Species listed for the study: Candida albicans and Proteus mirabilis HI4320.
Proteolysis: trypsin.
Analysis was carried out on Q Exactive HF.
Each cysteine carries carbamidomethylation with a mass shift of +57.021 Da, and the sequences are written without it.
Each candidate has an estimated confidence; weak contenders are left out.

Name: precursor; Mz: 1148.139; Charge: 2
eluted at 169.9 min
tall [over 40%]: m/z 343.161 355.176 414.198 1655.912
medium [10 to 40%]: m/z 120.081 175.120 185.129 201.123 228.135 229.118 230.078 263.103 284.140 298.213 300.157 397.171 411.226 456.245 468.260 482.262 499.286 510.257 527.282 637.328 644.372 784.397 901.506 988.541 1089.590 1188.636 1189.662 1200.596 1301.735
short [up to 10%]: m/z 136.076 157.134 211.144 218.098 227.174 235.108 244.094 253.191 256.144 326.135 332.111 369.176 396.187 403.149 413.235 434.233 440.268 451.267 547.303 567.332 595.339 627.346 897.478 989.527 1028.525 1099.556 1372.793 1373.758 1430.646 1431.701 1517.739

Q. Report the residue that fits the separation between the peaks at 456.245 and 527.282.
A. The interval measures 71.037 and matches alanine (A), residue mass 71.037.

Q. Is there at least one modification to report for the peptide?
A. No.

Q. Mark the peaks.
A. y1 +R (175.120), y4 +AST (434.233), y6 +PI (644.372), y9 +GTV (901.506), y10 +S (988.541), y11 +T (1089.590), y13 +IV (1301.735), y16 +PWA (1655.912), b2 +LN (228.135), b3 +D (343.161), b4 +L (456.245), b5 +A (527.282), y6-NH3 (627.346), b3-NH3 (326.135), b5-NH3 (510.257), b11-NH3 (1189.662), a5 (499.286), internal-LA-CO (157.134), internal-LA (185.129), internal-VT (201.123), internal-IP (211.144), internal-DL (229.118), internal-ND (230.078), internal-PW-CO (256.144), internal-PW (284.140), internal-LAI (298.213), internal-DLA (300.157), internal-PWA (355.176), internal-NDLA (414.198), internal-AIPW (468.260), internal-PWAIV (567.332)

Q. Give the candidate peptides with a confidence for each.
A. LNDLAIPWAIVTSGTVPIASTR
Assignment confidence: near certain, 99%

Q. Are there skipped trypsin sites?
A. No site was missed.

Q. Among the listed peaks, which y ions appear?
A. y1, y4, y6, y9, y10, y11, y13 and y16.